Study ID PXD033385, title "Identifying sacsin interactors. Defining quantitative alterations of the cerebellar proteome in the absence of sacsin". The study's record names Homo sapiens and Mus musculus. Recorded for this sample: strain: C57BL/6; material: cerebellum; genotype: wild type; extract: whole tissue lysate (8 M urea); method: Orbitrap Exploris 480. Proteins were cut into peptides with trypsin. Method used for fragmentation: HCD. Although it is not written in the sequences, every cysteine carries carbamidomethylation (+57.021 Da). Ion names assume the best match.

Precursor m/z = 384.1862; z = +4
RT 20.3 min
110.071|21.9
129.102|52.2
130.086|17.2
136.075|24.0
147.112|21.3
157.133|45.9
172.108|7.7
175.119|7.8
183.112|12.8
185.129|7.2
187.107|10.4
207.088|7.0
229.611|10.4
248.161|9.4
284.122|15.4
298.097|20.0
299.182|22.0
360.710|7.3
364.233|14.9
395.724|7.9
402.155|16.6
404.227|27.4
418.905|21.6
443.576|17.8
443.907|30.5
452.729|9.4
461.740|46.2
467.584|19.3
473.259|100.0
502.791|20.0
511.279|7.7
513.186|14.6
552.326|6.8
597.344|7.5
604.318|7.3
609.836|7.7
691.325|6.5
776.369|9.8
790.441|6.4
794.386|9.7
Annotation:
Imm-H	110.071
y1-H2O	129.102
y1-NH3	130.086
y1	147.112
y2-NH3	187.107
b2	298.097
y7^2+	360.710
y8^2+	404.227
y9^2+	461.740
y10^2+	511.279
b4	513.186
y6-NH3	604.318
Putative IDs:
1. HCSQVDSVRGFGGK (good, 90%)
Modifications: only the fixed ones; Formula: C63H100N22O21S; Calculated mass: 1532.7154 Da; Matched intensity: 34%; Bonds covered: 6 of 13; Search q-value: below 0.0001; Precursor neutral mass: 1532.716 Da; Stretches of unproven order: H1-C2, S3-Q4, V8-G13